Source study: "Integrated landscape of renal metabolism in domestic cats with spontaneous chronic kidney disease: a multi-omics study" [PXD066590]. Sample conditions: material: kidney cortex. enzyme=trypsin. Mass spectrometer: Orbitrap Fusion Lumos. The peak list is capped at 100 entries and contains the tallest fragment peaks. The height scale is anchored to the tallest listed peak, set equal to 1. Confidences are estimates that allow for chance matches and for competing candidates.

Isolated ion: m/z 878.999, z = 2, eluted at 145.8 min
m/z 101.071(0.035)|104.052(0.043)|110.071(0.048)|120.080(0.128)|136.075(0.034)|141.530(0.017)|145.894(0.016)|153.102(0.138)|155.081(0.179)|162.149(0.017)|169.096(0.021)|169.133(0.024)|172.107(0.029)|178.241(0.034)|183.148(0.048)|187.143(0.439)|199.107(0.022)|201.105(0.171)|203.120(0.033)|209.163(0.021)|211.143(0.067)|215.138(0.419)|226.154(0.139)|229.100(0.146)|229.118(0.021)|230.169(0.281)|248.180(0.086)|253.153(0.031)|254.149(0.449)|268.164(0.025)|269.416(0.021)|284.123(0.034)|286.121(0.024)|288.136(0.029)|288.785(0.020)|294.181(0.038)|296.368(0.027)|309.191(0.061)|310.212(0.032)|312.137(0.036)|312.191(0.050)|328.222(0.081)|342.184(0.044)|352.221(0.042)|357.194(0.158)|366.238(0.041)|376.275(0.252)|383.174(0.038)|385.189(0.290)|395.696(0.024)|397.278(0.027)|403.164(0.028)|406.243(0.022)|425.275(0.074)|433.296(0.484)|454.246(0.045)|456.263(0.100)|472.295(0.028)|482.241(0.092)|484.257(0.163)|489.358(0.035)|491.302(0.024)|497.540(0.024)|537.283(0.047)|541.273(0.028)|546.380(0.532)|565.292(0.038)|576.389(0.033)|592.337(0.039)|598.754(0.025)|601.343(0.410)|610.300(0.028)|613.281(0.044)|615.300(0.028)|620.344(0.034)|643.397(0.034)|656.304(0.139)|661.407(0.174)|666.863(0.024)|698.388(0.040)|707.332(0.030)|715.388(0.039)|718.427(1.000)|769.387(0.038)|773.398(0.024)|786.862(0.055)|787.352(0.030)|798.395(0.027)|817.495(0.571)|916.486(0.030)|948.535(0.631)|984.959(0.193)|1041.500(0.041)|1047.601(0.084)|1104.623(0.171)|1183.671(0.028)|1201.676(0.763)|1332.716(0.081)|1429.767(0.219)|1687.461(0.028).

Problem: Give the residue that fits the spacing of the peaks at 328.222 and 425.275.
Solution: The observed gap, 97.053, agrees with the residue mass of proline (P), 97.053.

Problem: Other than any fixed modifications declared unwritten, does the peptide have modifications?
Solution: Yes. What should be reported: a TMT 6/10/11-plex tag on K15.

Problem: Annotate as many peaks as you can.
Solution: 104.052 immonium M, 155.081 int PG, 183.148 int LP-CO, 187.143 a2, 201.105 int PM-CO, 211.143 int LP, 215.138 b2, 229.100 int PM, 229.118 int DI, 230.169 intact tag, 254.149 int PGV, 286.121 int MPG, 288.136 int GVM, 310.212 b3-H2O, 328.222 b3, 342.184 int LPM, 376.275 y1, 383.174 int PMPG, 385.189 int MPGV, 397.278 a4, 403.164 int MVGD, 425.275 b4, 433.296 y2, 482.241 int PMPGV, 484.257 int PGVMV, 546.380 y3, 592.337 y10-H2O(2+), 601.343 y10(2+), 613.281 int PMPGVM, 643.397 y4-H2O, 661.407 y4, 666.863 y11(2+), 715.388 y12(2+), 718.427 y5, 817.495 y6, 948.535 y7, 1047.601 y8, 1104.623 y9, 1183.671 y10-H2O, 1201.676 y10, 1332.716 y11, 1429.767 y12

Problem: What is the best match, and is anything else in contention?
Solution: {"TLLPMPGVMVGDIGK(+229.16)": "99%"}

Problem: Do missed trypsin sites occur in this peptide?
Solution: No, none.

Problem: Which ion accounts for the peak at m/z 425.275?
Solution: The ion b4 gives the peak at m/z 425.275; it corresponds to the first 4 residues (TLLP), charge 1+.

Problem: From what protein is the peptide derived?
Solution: Acyl-coenzyme A oxidase (ACOX3, A0ABI7Z2U2), residues 235 to 249.